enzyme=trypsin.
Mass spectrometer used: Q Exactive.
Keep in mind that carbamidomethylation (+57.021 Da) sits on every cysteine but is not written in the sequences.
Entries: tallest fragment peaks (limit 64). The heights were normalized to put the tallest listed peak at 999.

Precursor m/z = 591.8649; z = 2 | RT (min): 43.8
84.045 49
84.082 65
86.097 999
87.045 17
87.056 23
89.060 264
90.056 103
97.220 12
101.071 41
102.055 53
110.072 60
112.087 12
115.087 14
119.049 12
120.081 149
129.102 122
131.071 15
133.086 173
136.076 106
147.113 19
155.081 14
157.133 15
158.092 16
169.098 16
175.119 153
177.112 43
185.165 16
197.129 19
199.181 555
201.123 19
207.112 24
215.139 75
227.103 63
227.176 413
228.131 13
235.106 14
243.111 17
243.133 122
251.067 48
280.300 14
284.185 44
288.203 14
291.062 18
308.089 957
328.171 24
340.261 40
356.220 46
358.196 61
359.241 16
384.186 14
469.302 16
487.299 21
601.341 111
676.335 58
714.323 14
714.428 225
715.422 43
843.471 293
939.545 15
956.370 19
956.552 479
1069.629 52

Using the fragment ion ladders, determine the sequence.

The precursor is at m/z 591.8649, its charge is 2+, and its neutral mass is 1181.715 Da.

From the C-terminus, the y series, with water plus one proton (19.018) as its origin:
y1 175.119: +156.101 = R
y2 288.203: +113.084 = L/I
y3 359.241: +71.038 = A
y4 487.299: +128.058 = Q
y5 601.341: +114.042 = N
y6 714.428: +113.087 = L/I
y7 843.471: +129.043 = E
y8 956.552: +113.081 = L/I
y9 1069.629: +113.077 = L/I
Mass difference, last y ion to MH+: 113.09 = L/I

b series (read from the N-terminus; start 1.007, a proton):
b2 227.176: +226.169 = a mass that would fit L/I + L/I
b3 340.261: +113.085 = L/I
b4 469.302: +129.041 = E

For the matched peptide, ILLEINQAIR, the calculated mass is 1181.713 Da. The ladders do not distinguish L from I.

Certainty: firm, 99%
Ions assigned: 86.097 imm(L/I), 199.181 a2, 956.552 y8, 227.176 b2, 843.471 y7, 714.428 y6, 175.119 y1, 243.133 LE internal, 601.341 y5, 215.139 LE-CO internal, 102.055 imm(E), 1069.629 y9, 84.045 imm(E-H2O), 356.220 LLE internal, 101.071 imm(Q), 340.261 b3, 87.056 imm(N), 487.299 y4, 243.111 NQ internal, 359.241 y3, 158.092 y1-NH3, 469.302 b4, 288.203 y2, 112.087 imm(R-NH3)